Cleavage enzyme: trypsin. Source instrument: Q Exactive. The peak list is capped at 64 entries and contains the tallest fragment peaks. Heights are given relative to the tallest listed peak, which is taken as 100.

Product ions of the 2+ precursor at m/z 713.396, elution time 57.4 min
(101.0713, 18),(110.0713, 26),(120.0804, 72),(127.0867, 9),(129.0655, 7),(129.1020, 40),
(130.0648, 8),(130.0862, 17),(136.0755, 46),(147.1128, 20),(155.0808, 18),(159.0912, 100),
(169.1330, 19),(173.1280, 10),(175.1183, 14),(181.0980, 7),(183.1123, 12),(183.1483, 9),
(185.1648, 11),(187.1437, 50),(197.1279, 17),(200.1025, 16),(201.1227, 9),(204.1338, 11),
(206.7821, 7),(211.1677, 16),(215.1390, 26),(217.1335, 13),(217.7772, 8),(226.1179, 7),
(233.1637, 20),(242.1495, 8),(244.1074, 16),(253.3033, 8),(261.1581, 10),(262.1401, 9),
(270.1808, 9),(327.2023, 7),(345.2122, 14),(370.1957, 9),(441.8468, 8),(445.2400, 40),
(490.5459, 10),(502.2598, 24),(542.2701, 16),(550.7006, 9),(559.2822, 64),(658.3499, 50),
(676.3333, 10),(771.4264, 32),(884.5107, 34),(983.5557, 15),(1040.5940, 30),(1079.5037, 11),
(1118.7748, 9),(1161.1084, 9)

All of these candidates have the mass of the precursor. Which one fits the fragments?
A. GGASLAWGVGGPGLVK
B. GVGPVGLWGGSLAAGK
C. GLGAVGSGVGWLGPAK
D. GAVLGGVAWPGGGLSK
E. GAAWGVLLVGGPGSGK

The answer is E, GAAWGVLLVGGPGSGK. For the b and y ions, the match counts are 2 for A, 2 for B, 2 for C, 2 for D and 11 for E.

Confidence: 99%
Assigned peaks: 101.0713 a2, 127.0867 GP-CO internal, 129.0655 b2, 129.1020 y1-H2O, 130.0862 y1-NH3, 147.1128 y1, 155.0808 GP internal, 159.0912 immonium W, 200.1025 b3, 204.1338 y2, 244.1074 WG internal, 270.1808 GVL internal, 327.2023 LVGG internal, 445.2400 y5, 502.2598 y6, 542.2701 b6, 559.2822 y7, 658.3499 y8, 771.4264 y9, 884.5107 y10